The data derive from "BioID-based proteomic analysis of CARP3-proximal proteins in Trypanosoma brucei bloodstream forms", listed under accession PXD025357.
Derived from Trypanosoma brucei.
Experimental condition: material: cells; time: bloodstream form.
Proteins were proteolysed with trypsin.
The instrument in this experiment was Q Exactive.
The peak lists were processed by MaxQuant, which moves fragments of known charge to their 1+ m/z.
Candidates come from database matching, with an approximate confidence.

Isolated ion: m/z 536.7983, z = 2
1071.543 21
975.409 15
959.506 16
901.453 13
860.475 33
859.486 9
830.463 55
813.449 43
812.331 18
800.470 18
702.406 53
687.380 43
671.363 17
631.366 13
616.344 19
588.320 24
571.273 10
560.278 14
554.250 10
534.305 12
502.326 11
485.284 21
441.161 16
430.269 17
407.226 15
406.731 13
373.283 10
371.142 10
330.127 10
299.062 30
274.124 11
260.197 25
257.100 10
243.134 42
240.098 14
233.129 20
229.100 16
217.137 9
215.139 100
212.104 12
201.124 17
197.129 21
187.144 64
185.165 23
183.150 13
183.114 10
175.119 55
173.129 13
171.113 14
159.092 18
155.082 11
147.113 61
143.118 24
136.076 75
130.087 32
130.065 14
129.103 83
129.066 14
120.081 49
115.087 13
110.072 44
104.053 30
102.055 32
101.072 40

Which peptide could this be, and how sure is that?
LEQAEELIK
Reliability: 0.99
Runners-up: -

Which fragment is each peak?
a2 (215.14) | y1-H2O (129.10) | y1 (147.11) | y7 (830.46) | y6 (702.41) | b2 (243.13) | immonium Q (101.07) | immonium E (102.06) | y1-NH3 (130.09) | y2 (260.20) | y8 (959.51) | y7-NH3 2+ (407.23) | y5 (631.37) | y7-H2O 2+ (406.73) | y4 (502.33) | y3 (373.28) | b5-NH3 (554.25) | b5 (571.27)

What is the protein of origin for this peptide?
Kinesin, putative (Tb11.02.0090, Q386R1), residues 476 to 484.

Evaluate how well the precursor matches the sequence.
From the calculated m/z, 536.7979, an error of +0.8 ppm follows.

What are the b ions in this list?
b2 and b5.